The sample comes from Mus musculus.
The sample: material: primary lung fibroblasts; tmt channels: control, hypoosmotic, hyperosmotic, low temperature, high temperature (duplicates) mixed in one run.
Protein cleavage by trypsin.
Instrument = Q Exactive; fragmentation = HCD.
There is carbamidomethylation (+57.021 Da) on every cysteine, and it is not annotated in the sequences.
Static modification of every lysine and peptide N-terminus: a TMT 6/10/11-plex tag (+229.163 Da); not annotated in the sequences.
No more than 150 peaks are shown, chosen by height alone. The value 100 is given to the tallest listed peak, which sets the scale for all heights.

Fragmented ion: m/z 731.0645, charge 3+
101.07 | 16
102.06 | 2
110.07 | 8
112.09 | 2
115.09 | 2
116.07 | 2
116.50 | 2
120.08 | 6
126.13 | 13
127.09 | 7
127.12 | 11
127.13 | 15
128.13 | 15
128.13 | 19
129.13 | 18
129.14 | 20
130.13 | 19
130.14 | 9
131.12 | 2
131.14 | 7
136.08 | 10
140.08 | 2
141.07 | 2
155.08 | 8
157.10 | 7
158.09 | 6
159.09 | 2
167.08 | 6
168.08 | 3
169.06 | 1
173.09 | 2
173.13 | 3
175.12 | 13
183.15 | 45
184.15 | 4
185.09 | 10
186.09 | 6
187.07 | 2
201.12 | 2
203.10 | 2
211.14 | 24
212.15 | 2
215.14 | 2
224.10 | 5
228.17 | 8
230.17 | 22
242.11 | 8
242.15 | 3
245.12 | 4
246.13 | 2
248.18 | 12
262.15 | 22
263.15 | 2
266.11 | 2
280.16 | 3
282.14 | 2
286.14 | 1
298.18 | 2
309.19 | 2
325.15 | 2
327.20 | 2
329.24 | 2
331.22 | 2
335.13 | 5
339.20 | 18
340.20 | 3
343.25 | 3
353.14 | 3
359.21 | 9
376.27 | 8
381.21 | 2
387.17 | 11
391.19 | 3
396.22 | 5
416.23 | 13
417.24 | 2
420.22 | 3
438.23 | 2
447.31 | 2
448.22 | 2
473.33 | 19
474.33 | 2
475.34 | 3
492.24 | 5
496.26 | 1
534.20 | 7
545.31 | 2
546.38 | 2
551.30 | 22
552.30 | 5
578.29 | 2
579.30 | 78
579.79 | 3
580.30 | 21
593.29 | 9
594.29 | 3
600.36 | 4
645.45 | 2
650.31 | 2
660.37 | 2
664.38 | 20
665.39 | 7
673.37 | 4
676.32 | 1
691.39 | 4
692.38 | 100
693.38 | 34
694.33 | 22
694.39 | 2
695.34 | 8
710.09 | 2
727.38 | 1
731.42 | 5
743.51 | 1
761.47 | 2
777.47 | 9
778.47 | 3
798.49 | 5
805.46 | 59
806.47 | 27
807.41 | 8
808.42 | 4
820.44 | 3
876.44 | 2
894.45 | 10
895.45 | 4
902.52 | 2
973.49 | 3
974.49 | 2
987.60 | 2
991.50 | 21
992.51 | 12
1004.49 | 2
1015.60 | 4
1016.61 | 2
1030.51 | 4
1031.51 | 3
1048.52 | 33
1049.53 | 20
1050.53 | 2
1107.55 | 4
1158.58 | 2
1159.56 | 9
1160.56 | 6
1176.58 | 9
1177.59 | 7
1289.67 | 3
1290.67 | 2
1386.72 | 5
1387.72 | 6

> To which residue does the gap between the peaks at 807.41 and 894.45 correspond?
The gap equals 87.04 and corresponds to serine (S), which has a residue mass of 87.03.

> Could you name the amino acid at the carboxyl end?
That is arginine (R).

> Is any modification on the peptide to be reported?
No, none.

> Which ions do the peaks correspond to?
| m/z | ion |
|---|---|
| 175.12 | y1 +R |
| 262.15 | y2 +S |
| 391.19 | y3 +E |
| 492.24 | y4 +T |
| 593.29 | y5 +T |
| 694.33 | y6 +T |
| 807.41 | y7 +L |
| 894.45 | y8 +S |
| 991.50 | y9 +P |
| 496.26 | y9(2+) |
| 1048.52 | y10 +G |
| 1176.58 | y11 +Q |
| 1289.67 | y12 +L |
| 1386.72 | y13 +P |
| 359.21 | b1 +E |
| 416.23 | b2 +G |
| 579.30 | b3 +Y |
| 692.38 | b4 +I |
| 805.46 | b5 +I |
| 902.52 | b6 +P |
| 1015.60 | b7 +L |
| 158.09 | y1-NH3 |
| 245.12 | y2-NH3 |
| 676.32 | y6-H2O |
| 876.44 | y8-H2O |
| 973.49 | y9-H2O |
| 1030.51 | y10-H2O |
| 1158.58 | y11-H2O |
| 1159.56 | y11-NH3 |
| 579.79 | y11-H2O(2+) |
| 331.22 | a1 |
| 551.30 | a3 |
| 664.38 | a4 |
| 777.47 | a5 |
| 987.60 | a7 |
| 127.09 | int. GP-CO |
| 155.08 | int. GP |
| 157.10 | int. PS-CO |
| 167.08 | int. PS-H2O |
| 173.13 | int. SL-CO |
| 183.15 | int. IP-CO |
| 185.09 | int. PS |
| 186.09 | int. QG |
| 201.12 | int. SL |
| 203.10 | int. TT |
| 211.14 | int. IP |
| 215.14 | int. LT |
| 224.10 | int. GPS-H2O |
| 242.11 | int. GPS |
| 242.15 | int. LQ |
| 280.16 | int. PSL-H2O |
| 298.18 | int. PSL |
| 339.20 | int. PLQ |
| 396.22 | int. PLQG |
| 417.24 | int. LTTT |
| 101.07 | immonium Q |
| 102.06 | immonium E |
| 112.09 | immonium R-NH3 |
| 136.08 | immonium Y |
| 230.17 | tag ion |
| 126.13 | reporter ion |
| 127.12 | reporter ion |
| 127.13 | reporter ion |
| 128.13 | reporter ion |
| 128.13 | reporter ion |
| 129.13 | reporter ion |
| 129.14 | reporter ion |
| 130.13 | reporter ion |
| 130.14 | reporter ion |
| 131.14 | reporter ion |
| 184.15 | int. IP-CO M+1 |
| 212.15 | int. IP M+1 |
| 263.15 | y2 M+1 |
| 340.20 | int. PLQ M+1 |
| 552.30 | a3 M+1 |
| 580.30 | b3 M+1 |
| 594.29 | y5 M+1 |
| 665.39 | a4 M+1 |
| 693.38 | b4 M+1 |
| 694.39 | b4 M+2 |
| 695.34 | y6 M+1 |
| 778.47 | a5 M+1 |
| 806.47 | b5 M+1 |
| 808.42 | y7 M+1 |
| 895.45 | y8 M+1 |
| 974.49 | y9-H2O M+1 |
| 992.51 | y9 M+1 |
| 1016.61 | b7 M+1 |
| 1031.51 | y10-H2O M+1 |
| 1049.53 | y10 M+1 |
| 1050.53 | y10 M+2 |
| 1160.56 | y11-NH3 M+1 |
| 1177.59 | y11 M+1 |
| 1290.67 | y12 M+1 |
| 1387.72 | y13 M+1 |

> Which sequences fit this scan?
EGYIIPLQGPSLTTTESR - high, 99%